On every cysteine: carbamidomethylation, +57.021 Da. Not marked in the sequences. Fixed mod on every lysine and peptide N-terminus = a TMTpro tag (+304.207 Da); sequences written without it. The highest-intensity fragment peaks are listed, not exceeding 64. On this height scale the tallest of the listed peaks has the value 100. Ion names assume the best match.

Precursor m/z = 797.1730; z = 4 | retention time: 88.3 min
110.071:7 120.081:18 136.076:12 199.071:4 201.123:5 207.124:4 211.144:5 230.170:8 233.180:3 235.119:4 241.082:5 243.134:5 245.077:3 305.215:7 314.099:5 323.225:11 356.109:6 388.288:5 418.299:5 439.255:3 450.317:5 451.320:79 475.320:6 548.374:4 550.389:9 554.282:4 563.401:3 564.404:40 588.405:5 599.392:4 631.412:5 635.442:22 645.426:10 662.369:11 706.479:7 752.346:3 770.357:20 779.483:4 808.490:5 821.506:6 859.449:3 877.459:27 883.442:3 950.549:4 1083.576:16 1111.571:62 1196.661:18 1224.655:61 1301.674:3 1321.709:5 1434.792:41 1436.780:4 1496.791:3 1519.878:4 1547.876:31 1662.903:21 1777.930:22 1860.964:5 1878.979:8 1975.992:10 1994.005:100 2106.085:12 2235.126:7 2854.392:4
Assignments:
451.320 y1 +K
564.404 y2 +L
635.442 y3 +A
706.479 y4 +A
821.506 y5 +D
950.549 y6 +E
418.299 b1 +I
662.369 b3 +ED
877.459 b5 +SQ
1111.571 b7 +PH
1224.655 b8 +I
1321.709 b9 +P
1434.792 b10 +L
1547.876 b11 +I
1662.903 b12 +D
1777.930 b13 +D
1878.979 b14 +T
1994.005 b15 +D
859.449 b5-H2O
1860.964 b14-H2O
1975.992 b15-H2O
1083.576 a7
1196.661 a8
1519.878 a11
207.124 PH-CO internal
211.144 IP internal
235.119 PH internal
243.134 LE internal
245.077 ED internal
439.255 PLID internal
554.282 PLIDD internal
110.071 immonium H
305.215 whole tag
Plausible peptides:
* IEDSQPHIPLIDDTDLEEDAALK, probability 99%
Formula: C127[13C]14H227N29[15N]4O49
Calculated mass: 3184.6636 Da
Error: -0.2 ppm
Share of listed intensity explained: 76%
Observed mass: 3184.663 Da
Stretches of unproven order: E2-D3, S4-Q5, P6-H7, L16-E17

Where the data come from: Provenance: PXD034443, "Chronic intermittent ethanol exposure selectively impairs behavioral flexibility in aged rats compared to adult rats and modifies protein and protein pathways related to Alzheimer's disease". The sample analysed here came from Rattus norvegicus. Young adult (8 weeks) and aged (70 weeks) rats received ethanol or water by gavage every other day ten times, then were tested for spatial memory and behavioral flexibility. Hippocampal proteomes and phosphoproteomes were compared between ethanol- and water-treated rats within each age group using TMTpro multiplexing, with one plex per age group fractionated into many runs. Experimental condition: material: hippocampus; time: young adult (8 weeks old at start); tmt mix: ethanol gavage and water gavage rats; fraction: 13. Digestion of the proteins employed trypsin. These spectra were measured on Q Exactive HF.